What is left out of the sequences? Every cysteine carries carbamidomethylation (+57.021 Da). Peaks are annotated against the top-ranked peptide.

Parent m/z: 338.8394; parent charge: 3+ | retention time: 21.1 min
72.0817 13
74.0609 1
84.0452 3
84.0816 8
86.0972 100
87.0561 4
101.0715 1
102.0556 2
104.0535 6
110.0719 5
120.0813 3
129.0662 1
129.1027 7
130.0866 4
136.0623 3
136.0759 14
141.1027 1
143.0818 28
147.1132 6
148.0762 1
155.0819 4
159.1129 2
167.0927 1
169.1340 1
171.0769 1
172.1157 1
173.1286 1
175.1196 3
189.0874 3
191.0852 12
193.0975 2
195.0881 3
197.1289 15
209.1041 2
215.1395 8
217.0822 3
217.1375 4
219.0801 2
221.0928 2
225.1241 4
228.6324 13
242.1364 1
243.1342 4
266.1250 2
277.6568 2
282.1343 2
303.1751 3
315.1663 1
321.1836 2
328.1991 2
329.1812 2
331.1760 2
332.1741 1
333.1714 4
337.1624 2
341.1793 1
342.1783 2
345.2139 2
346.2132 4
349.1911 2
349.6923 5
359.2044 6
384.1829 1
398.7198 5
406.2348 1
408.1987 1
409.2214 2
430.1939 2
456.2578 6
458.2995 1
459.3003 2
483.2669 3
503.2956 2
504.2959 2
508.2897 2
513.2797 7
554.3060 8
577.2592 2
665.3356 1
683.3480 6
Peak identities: 74.0609 = y1²⁺; 84.0452 = Imm-E-H2O; 84.0816 = Imm-K-NH3; 86.0972 = Imm-L/I; 101.0715 = Imm-Q; 102.0556 = Imm-E; 104.0535 = Imm-M; 110.0719 = Imm-H; 129.1027 = y1-H2O; 130.0866 = y1-NH3; 147.1132 = y1; 191.0852 = a2; 209.1041 = int AH; 215.1395 = int LE-CO; 219.0801 = b2; 225.1241 = int LE-H2O; 242.1364 = y4²⁺; 243.1342 = int LE; 266.1250 = int HQ; 277.6568 = y5²⁺; 328.1991 = y3-H2O; 329.1812 = y3-NH3; 333.1714 = y6-H2O²⁺; 337.1624 = int AHQ; 342.1783 = y6²⁺; 346.2132 = y3; 398.7198 = y7²⁺; 408.1987 = int AHQA; 483.2669 = y4; 554.3060 = y5; 665.3356 = y6-H2O; 683.3480 = y6
Peptide: SMLEAHQAK
Est. probability: 0.99
Theoretical neutral mass: 1013.4964 Da | Matched intensity: 54% | Backbone bonds with an ion: 6 of 8 | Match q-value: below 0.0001 | Stretches of unproven order: S1-M2, Q7-A8

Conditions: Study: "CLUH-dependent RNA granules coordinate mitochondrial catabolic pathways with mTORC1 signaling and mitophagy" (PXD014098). This sample is of Mus musculus origin. Sample details: material: primary hepatocytes; genotype: liver-specific Cluh knockout. The protein sample was treated with trypsin for digestion. Recorded with HCD fragmentation (instrument: Q Exactive).